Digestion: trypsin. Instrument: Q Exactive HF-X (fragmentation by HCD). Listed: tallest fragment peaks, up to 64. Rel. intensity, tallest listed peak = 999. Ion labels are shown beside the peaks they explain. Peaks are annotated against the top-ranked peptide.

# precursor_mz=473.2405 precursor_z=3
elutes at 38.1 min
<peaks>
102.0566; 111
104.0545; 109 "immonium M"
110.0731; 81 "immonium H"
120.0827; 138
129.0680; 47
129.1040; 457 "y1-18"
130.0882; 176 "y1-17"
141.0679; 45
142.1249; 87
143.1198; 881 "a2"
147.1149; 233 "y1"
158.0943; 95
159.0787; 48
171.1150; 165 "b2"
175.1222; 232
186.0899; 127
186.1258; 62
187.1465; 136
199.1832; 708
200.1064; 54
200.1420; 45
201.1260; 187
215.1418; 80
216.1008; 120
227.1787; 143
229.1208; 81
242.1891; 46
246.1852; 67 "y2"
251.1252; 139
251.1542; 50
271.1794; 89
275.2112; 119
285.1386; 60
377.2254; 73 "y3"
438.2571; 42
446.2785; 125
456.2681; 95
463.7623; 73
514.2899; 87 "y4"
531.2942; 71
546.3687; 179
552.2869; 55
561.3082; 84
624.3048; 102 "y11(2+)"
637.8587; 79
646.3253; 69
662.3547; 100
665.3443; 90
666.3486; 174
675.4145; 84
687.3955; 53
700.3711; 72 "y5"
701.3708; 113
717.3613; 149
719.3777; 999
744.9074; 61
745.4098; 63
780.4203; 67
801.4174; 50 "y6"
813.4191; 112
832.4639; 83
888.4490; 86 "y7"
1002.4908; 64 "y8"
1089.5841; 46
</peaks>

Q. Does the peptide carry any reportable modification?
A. Negative.

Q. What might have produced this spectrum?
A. GISGTNSTWHMVK
Probability correct: 0.99

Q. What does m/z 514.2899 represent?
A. The identity of the m/z 514.2899 peak is y4: the last 4 residues (HMVK), charge 1+.

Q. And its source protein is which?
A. YbhB/YbcL family Raf kinase inhibitor-like protein (KII88_00205, A0AB35FVS3, Leuconostoc gelidum), residues 88 to 100; the same sequence is also encoded elsewhere (other genes: 1).